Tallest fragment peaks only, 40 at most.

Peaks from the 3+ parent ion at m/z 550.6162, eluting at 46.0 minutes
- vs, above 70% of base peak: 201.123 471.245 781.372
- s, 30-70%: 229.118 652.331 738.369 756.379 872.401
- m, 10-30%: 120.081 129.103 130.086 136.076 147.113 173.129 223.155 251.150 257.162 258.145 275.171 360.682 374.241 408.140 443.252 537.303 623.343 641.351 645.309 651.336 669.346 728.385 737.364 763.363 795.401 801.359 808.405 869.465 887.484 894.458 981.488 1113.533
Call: RWGAPTSLEDYVQK
Assignment confidence: very high, 99%
Elemental formula: C74H112N20O23
Calculated mass: 1648.8209 Da
Error: +3.5 ppm
Backbone bonds with an ion: 9 of 13
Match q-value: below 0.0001
Protein's organism: Sordaria macrospora
Observed mass: 1648.827 Da
Residues whose order the peaks leave open: R1-A4, P5-T6
Peak identities: 129.103 [y1-H2O] | 130.086 [y1-NH3] | 136.076 [Y immonium] | 147.113 [y1] | 173.129 [internal SL-CO] | 201.123 [internal SL] | 257.162 [y2-H2O] | 258.145 [y2-NH3] | 275.171 [y2] | 374.241 [y3] | 408.140 [internal EDY] | 443.252 [a4] | 471.245 [b4] | 537.303 [y4] | 641.351 [a6] | 651.336 [b6-H2O] | 652.331 [y5] | 669.346 [b6] | 728.385 [a7] | 738.369 [b7-H2O] | 756.379 [b7] | 763.363 [y6-H2O] | 781.372 [y6] | 869.465 [b8] | 894.458 [y7] | 981.488 [y8] | 1113.533 [b10]

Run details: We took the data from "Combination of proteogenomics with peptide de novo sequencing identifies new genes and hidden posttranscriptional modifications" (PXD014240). This one is from Sordaria macrospora. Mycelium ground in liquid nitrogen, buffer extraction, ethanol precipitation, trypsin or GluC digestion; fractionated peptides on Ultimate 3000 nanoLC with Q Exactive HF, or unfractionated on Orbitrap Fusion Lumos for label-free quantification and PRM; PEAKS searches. Sample details: strain: R19027 (wild type); genotype: wild type; genome: PRJNA391581; material: mycelium; time: 7 days; medium: BMM liquid medium; method: trypsin digestion, pH 8. Digest: trypsin.